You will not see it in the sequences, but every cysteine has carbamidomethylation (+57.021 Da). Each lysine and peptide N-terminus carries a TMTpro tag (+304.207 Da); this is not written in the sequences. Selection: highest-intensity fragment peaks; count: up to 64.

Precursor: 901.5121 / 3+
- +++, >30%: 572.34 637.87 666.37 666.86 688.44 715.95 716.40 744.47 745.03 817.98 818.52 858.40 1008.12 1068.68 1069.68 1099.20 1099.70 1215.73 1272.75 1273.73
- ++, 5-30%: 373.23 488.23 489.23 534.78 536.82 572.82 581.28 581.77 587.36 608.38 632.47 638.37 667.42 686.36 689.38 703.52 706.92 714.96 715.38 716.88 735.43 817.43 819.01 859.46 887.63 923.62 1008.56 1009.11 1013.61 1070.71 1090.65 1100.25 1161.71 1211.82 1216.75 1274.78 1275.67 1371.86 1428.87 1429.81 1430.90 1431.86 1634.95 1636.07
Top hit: TLIANDGTALGVGFPIGITVDPTR
Confidence: 99%
Not ruled out: nothing close
Mods: only the fixed ones
Molecular formula: C115[13C]7H201N29[15N]2O37
Theoretical neutral mass: 2701.4975 Da
Error: +6.3 ppm
Intensity explained: 61%
Bonds covered: 15 of 23
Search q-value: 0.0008
Measured neutral mass: 2701.514 Da
Stretches of unproven order: T1-I3, D6-T8, P15-I16, G17-I18, P22-R24
Fragment matches: y10 at 1068.68, b13++ at 744.47, b12++ at 715.95, y12 at 1272.75, y6 at 688.44, b14++ at 817.98, y10 M+1 at 1069.68, y12 M+1 at 1273.73, y8 at 858.40, b18++ at 1008.12, y11 at 1215.73, b20-H2O++ at 1099.20, y11 M+1 at 1216.75, y4 at 488.23, b12 at 1430.90, y6 M+1 at 689.38, b14 M+1 at 1636.07, b14 at 1634.95, y14 at 1428.87, b3 at 632.47, y3 at 373.23, y14 M+1 at 1429.81, y5 at 587.36, b4 at 703.52, y8 M+1 at 859.46, b12 M+1 at 1431.86, y14++ at 715.38, b9 at 1161.71, y13++ at 686.36, y4 M+1 at 489.23, b5 at 817.43, b8 at 1090.65, y13 at 1371.86, y10++ at 534.78, b12-H2O++ at 706.92, y11++ at 608.38, b13-H2O++ at 735.43

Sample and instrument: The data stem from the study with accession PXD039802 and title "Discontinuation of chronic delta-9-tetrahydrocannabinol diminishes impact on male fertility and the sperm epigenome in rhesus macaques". The specimen is from Macaca mulatta. Conditions of this sample: run type: fraction series; material: seminal fluid; mixed conditions: pre-THC, moderate THC, heavy THC and post-discontinuation samples plus pooled reference. Proteins were subjected to digestion with trypsin. The instrument used was Orbitrap Fusion. Expect fragment mass errors of up to 0.5 m/z.